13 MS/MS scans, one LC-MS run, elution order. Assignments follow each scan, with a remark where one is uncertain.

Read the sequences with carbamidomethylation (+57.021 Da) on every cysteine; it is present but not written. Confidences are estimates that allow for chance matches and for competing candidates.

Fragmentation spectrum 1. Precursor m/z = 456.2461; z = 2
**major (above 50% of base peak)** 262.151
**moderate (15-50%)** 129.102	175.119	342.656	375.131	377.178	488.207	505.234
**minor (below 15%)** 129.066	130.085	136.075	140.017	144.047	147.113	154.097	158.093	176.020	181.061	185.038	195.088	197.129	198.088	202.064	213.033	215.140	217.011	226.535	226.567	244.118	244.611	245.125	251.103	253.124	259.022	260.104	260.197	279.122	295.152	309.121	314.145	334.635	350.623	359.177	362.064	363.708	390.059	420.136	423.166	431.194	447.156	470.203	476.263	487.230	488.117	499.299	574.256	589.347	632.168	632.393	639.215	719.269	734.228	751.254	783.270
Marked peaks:
129.066,b2
158.093,a3
175.119,y1
363.708,y5^2
476.263,y3
589.347,y4
Likeliest peptide: GAGHIVW[+15.9949]R 0.40

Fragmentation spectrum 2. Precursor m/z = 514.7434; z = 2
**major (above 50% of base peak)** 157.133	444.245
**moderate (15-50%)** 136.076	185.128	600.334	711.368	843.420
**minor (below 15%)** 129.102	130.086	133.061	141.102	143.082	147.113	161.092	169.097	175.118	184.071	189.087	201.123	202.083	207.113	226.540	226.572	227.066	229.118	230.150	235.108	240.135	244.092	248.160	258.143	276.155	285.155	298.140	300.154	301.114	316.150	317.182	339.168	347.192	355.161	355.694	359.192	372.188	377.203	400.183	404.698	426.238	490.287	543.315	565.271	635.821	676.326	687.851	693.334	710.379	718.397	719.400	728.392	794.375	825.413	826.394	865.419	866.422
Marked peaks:
136.076,Y immonium
175.118,y1
207.113,a2
235.108,b2
565.271,y4
693.334,y5
794.375,y6
865.419,y7
866.422,y7 iso1
Likeliest peptide: YATQENFR 0.75

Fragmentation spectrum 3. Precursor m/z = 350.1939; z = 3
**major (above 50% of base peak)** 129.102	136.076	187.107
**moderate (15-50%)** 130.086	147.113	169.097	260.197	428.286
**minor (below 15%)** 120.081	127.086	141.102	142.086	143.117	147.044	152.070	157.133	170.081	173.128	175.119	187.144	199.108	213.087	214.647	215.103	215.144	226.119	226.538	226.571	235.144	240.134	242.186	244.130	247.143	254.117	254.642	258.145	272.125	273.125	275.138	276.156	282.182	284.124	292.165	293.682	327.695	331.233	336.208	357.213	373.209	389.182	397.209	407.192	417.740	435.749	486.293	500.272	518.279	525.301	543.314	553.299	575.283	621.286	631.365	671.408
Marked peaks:
129.102,y1-H2O
130.086,y1-NH3
136.076,Y immonium
141.102,internal PA-CO
147.113,y1
169.097,internal PA
187.107,a2
213.087,internal DP
214.647,y4^2
215.103,b2
242.186,y2-H2O
244.130,internal KD
260.197,y2
282.182,internal PAL
284.124,internal DPA
292.165,internal YK
327.695,y6-NH3^2
331.233,y3
336.208,y6^2
397.209,internal DPAL
407.192,internal YKD
417.740,y7^2
428.286,y4
525.301,y5-H2O
543.314,y5
621.286,b5
671.408,y6
Likeliest peptide: DVYKDPALK 0.99
Theoretical neutral mass: 1047.5601 Da | Precursor mass error: -0.2 ppm | Intensity explained: 80%

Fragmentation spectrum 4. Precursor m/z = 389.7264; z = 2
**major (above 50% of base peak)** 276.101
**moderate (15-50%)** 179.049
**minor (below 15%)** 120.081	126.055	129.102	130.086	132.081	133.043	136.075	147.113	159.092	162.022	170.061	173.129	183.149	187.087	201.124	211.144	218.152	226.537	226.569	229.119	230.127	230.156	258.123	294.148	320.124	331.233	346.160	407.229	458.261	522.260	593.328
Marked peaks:
120.081,F immonium
129.102,y1-H2O
130.086,y1-NH3
147.113,y1
201.124,y2-NH3
218.152,y2
331.233,y3
593.328,y5
Likeliest peptide: GKFDLAK 0.70

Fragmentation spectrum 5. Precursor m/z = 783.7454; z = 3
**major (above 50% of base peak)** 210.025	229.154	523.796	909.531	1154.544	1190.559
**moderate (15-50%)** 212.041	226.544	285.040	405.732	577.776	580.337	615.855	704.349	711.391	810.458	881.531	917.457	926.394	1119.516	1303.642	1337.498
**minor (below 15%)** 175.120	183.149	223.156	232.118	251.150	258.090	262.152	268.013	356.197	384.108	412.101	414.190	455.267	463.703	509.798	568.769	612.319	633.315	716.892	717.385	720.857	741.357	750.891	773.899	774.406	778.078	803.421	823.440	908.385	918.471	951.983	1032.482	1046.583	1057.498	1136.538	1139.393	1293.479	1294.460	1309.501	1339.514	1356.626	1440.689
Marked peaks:
175.120,y1
223.156,internal HI-CO
251.150,internal HI
356.197,b8^2
405.732,b9^2
455.267,b10^2
523.796,b11^2
580.337,b12^2
612.319,b7
615.855,b13^2
633.315,y7
704.349,y8
711.391,b8
716.892,b15^2
720.857,y15^2
773.899,b16^2
774.406,b16^2 iso1
778.078,prec-NH3^3
803.421,y9
810.458,b9
823.440,b17^2
881.531,a10
909.531,b10
917.457,y10
1032.482,y11
1046.583,b11
1119.516,y12
1190.559,y13
1303.642,y14
1440.689,y15
Likeliest peptide: RAAAGGQVVVHIASDNVAGGAMAAR 0.99
Theoretical neutral mass: 2348.2131 Da | Precursor mass error: +0.5 ppm | Intensity explained: 49%

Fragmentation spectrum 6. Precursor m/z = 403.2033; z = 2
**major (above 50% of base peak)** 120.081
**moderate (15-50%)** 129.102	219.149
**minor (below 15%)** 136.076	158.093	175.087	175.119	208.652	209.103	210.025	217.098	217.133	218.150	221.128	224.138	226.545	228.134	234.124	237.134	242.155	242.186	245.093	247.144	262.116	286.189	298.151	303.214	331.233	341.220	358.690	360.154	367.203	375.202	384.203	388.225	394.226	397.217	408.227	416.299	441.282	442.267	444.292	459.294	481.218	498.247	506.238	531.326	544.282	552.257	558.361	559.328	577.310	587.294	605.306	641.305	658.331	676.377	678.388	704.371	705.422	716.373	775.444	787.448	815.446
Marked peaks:
120.081,F immonium
234.124,a2
245.093,b2-NH3
262.116,b2
298.151,y3
384.203,internal FVH
397.217,y4
544.282,y5
641.305,y6-NH3
658.331,y6
Likeliest peptide: FNFVHAA 0.60

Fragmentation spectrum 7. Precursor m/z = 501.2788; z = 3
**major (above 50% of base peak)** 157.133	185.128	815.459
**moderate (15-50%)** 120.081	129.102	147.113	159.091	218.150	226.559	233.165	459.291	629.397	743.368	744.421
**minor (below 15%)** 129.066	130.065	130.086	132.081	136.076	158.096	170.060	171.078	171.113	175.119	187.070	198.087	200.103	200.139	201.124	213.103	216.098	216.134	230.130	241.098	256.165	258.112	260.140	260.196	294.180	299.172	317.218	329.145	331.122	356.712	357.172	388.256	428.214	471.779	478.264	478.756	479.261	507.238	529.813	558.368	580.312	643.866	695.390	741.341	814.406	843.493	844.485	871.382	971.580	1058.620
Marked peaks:
129.102,y1-H2O
130.086,y1-NH3
147.113,y1
198.087,b2-H2O
200.139,y2-H2O
201.124,y2-NH3
216.098,b2
218.150,y2
317.218,y3
331.122,b3
388.256,y4
529.813,y10^2
643.866,y12^2
843.493,y8
871.382,b8-NH3
971.580,y9
1058.620,y10
Likeliest peptide: TNDLSKDNILAVAK 0.99
Theoretical neutral mass: 1500.8148 Da | Precursor mass error: -0.1 ppm | Intensity explained: 20%

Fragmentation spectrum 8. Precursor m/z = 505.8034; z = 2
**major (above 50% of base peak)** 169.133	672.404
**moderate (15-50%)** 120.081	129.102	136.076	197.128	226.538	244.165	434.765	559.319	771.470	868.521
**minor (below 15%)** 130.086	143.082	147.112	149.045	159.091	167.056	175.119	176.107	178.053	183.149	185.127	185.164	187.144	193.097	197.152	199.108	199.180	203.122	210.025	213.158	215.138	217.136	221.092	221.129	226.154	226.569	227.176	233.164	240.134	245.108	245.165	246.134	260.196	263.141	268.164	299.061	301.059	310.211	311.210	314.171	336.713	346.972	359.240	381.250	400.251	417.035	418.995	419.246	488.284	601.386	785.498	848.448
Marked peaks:
143.082,b2
175.119,y1
240.134,b3
268.164,internal APV
310.211,internal PVI
314.171,internal IAE
359.240,y3
381.250,internal APVI
434.765,y8^2
488.284,y4
559.319,y5
672.404,y6
771.470,y7
868.521,y8
Likeliest peptide: AAPVIAEIAR 0.99
Theoretical neutral mass: 1009.5920 Da | Precursor mass error: +0.2 ppm | Intensity explained: 40%

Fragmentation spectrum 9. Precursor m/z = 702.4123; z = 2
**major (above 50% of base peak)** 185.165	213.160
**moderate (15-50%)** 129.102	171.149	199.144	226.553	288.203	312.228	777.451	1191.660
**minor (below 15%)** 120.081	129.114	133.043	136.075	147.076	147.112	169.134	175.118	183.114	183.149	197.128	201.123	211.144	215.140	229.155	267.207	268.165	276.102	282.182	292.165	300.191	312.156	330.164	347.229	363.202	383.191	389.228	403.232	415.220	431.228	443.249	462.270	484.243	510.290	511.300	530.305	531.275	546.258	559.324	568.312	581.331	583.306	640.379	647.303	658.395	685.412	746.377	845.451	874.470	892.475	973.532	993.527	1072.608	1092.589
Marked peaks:
136.075,Y immonium
169.134,internal PV-CO
171.149,internal VV-CO
185.165,a2
197.128,internal PV
199.144,internal VV
201.123,y2-H2O
213.160,b2
268.165,internal PVA
282.182,internal VVT-H2O
292.165,internal YK
300.191,internal VVT
312.156,internal DPV
312.228,b3
347.229,y3
363.202,internal AYK
383.191,internal DPVA
389.228,y7^2
415.220,internal VVTD
431.228,internal PVAY
462.270,internal VAYK
510.290,y4
559.324,internal PVAYK
581.331,y5
658.395,internal PVAYKV
777.451,y7
874.470,y8-H2O
892.475,y8
993.527,y9
1092.589,y10
1191.660,y11
Likeliest peptide: VIVVTDPVAYKVT 0.99
Theoretical neutral mass: 1402.8072 Da | Precursor mass error: +2.0 ppm | Intensity explained: 64%

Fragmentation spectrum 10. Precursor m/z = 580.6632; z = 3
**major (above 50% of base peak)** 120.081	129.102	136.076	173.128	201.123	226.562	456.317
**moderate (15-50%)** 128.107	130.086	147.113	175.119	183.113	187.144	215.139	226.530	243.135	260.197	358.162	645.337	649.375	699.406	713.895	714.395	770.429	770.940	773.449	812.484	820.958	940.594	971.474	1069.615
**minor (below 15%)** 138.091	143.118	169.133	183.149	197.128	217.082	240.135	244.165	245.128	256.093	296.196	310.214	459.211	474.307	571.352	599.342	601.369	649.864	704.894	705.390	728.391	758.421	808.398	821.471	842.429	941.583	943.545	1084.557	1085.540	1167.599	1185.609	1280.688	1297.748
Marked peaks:
129.102,y1-H2O
130.086,y1-NH3
147.113,y1
169.133,internal PV-CO
173.128,a2
183.113,b2-H2O
187.144,internal TL-CO
197.128,internal PV
201.123,b2
215.139,internal TL
243.135,internal LE
260.197,y2
296.196,b3-H2O
310.214,internal PVL
358.162,internal LED
456.317,y4
459.211,internal TLED
571.352,y5
649.375,y11^2
699.406,y6
704.894,y12-H2O^2
705.390,y12-NH3^2
713.895,y12^2
714.395,y12^2 iso1
770.429,y13^2
812.484,y7
820.958,y14^2
940.594,y8
1069.615,y9
1280.688,y11-NH3
1297.748,y11
Likeliest peptide: VTLEDIEKIQDPVLK 0.99
Theoretical neutral mass: 1738.9717 Da | Precursor mass error: -2.2 ppm | Intensity explained: 58%

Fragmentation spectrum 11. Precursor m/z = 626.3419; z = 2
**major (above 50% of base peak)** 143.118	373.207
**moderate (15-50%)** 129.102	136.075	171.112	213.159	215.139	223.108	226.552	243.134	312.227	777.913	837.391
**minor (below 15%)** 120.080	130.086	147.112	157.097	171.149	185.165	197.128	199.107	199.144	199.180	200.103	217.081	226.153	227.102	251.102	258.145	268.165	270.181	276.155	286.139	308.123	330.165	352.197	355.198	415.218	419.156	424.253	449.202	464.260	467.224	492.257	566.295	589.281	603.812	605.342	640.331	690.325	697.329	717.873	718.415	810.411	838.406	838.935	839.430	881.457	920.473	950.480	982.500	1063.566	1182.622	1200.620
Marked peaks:
129.102,a2
157.097,b2
197.128,y2-H2O
215.139,y2
270.181,b3
352.197,y3
424.253,b5-H2O
467.224,y4
566.295,y5
697.329,y6
810.411,y7
881.457,y8
982.500,y9
Likeliest peptide: GVLTAIMVDHPV 0.99
Theoretical neutral mass: 1250.6693 Da | Precursor mass error: -0.0 ppm | Intensity explained: 18%

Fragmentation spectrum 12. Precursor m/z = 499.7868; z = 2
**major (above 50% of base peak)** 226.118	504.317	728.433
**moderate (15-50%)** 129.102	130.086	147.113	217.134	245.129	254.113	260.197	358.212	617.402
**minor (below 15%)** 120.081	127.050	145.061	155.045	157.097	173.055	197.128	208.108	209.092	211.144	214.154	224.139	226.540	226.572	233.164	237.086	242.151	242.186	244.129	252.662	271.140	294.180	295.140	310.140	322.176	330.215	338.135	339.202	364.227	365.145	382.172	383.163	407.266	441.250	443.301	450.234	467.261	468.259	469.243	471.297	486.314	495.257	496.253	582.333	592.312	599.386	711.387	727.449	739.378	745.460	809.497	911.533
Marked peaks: -
Likeliest peptide: no confident match

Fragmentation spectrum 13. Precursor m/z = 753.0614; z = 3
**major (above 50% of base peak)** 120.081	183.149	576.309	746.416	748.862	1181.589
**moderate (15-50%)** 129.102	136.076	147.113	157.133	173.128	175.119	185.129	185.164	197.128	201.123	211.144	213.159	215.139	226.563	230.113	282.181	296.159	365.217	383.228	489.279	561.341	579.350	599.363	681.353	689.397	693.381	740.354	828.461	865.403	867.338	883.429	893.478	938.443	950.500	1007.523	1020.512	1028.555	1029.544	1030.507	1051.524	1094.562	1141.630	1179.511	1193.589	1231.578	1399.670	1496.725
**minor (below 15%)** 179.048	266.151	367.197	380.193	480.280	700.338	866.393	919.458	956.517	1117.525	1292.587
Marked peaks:
173.128,a2
175.119,y1
201.123,b2
599.363,y5
1020.512,y18-NH3^2
1028.555,y9
1141.630,y10
Likeliest peptide: ISSETQIEDILSNIDPQKAR 0.80

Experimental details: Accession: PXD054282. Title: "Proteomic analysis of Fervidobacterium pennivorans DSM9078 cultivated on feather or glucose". Source organism: Fervidobacterium pennivorans DSM 9078. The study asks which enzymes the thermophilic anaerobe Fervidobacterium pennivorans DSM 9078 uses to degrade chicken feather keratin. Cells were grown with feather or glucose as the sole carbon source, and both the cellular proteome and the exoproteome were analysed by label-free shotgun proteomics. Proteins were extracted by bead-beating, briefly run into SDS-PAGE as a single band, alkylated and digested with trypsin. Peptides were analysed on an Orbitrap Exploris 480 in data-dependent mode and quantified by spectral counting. The sample: strain: DSM 9078; genome: CP003260. Digestion of the proteins employed trypsin. The experiment used Orbitrap Exploris 480 as its mass spectrometer.